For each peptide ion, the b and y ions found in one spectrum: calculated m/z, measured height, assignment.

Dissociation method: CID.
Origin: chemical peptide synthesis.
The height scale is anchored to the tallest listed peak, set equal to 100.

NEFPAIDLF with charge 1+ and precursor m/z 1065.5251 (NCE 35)
- m=391.161 i=7 <b3>
- m=488.214 i=1 <b4>
- m=507.281 i=3 <y4>
- m=559.251 i=6 <b5>
- m=578.318 i=1 <y5>
- m=672.335 i=34 <b6>
- m=675.371 i=100 <y6>
- m=787.362 i=18 <b7>
- m=822.440 i=43 <y7>
- m=900.446 i=54 <b8>
- m=951.482 i=2 <y8>

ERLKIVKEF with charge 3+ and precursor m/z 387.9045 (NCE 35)
- m=166.086 i=6 <y1>
- m=200.121 i=1 <b3^2>
- m=212.116 i=1 <y3^2>
- m=261.650 i=1 <y4^2>
- m=264.169 i=1 <b4^2>
- m=286.151 i=2 <b2>
- m=295.129 i=1 <y2>
- m=318.192 i=13 <y5^2>
- m=320.711 i=9 <b5^2>
- m=370.245 i=2 <b6^2>
- m=382.239 i=100 <y6^2>
- m=399.235 i=1 <b3>
- m=423.224 i=6 <y3>
- m=434.292 i=7 <b7^2>
- m=438.781 i=1 <y7^2>
- m=498.814 i=19 <b8^2>
- m=516.832 i=1 <y8^2>
- m=522.292 i=15 <y4>
- m=527.330 i=15 <b4>
- m=635.376 i=4 <y5>
- m=640.414 i=1 <b5>
- m=739.482 i=1 <b6>
- m=867.577 i=1 <b7>
- m=876.555 i=1 <y7>

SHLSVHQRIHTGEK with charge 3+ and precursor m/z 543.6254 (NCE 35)
- m=167.092 i=1 <y3^2>
- m=213.111 i=1 <b4^2>
- m=225.098 i=20 <b2>
- m=276.155 i=1 <y2>
- m=286.145 i=1 <y5^2>
- m=331.174 i=1 <b6^2>
- m=333.177 i=1 <y3>
- m=338.182 i=8 <b3>
- m=342.687 i=1 <y6^2>
- m=395.204 i=1 <b7^2>
- m=425.214 i=2 <b4>
- m=434.225 i=3 <y4>
- m=473.254 i=1 <b8^2>
- m=484.767 i=3 <y8^2>
- m=524.283 i=3 <b5>
- m=529.796 i=5 <b9^2>
- m=553.297 i=3 <y9^2>
- m=571.283 i=1 <y5>
- m=598.326 i=3 <b10^2>
- m=602.831 i=6 <y10^2>
- m=646.347 i=41 <y11^2>
- m=661.342 i=2 <b6>
- m=677.360 i=2 <b12^2>
- m=702.889 i=100 <y12^2>
- m=741.882 i=17 <b13^2>
- m=771.418 i=1 <y13^2>
- m=789.400 i=1 <b7>
- m=840.469 i=1 <y7>
- m=945.501 i=1 <b8>
- m=968.527 i=1 <y8>
- m=1058.585 i=1 <b9>
- m=1105.586 i=1 <y9>
- m=1195.644 i=1 <b10>
- m=1204.655 i=1 <y10>

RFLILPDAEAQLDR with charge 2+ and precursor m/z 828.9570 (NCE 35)
- m=290.146 i=1 <y2>
- m=304.177 i=1 <b2>
- m=403.230 i=1 <y3>
- m=417.261 i=2 <b3>
- m=428.258 i=1 <b7^2>
- m=459.220 i=1 <y8^2>
- m=463.777 i=1 <b8^2>
- m=507.746 i=1 <y9^2>
- m=528.298 i=1 <b9^2>
- m=530.345 i=6 <b4>
- m=531.289 i=3 <y4>
- m=563.816 i=1 <b10^2>
- m=564.288 i=1 <y10^2>
- m=602.326 i=33 <y5>
- m=620.830 i=1 <y11^2>
- m=643.429 i=22 <b5>
- m=677.372 i=1 <y12^2>
- m=684.388 i=2 <b12^2>
- m=731.368 i=2 <y6>
- m=740.482 i=2 <b6>
- m=802.405 i=100 <y7>
- m=855.509 i=90 <b7>
- m=917.432 i=2 <y8>
- m=926.546 i=5 <b8>
- m=1014.485 i=29 <y9>
- m=1055.588 i=29 <b9>
- m=1126.625 i=6 <b10>
- m=1127.569 i=14 <y10>
- m=1240.653 i=6 <y11>
- m=1254.684 i=8 <b11>
- m=1353.737 i=7 <y12>
- m=1367.768 i=3 <b12>
- m=1482.795 i=42 <b13>
- m=1500.806 i=15 <y13>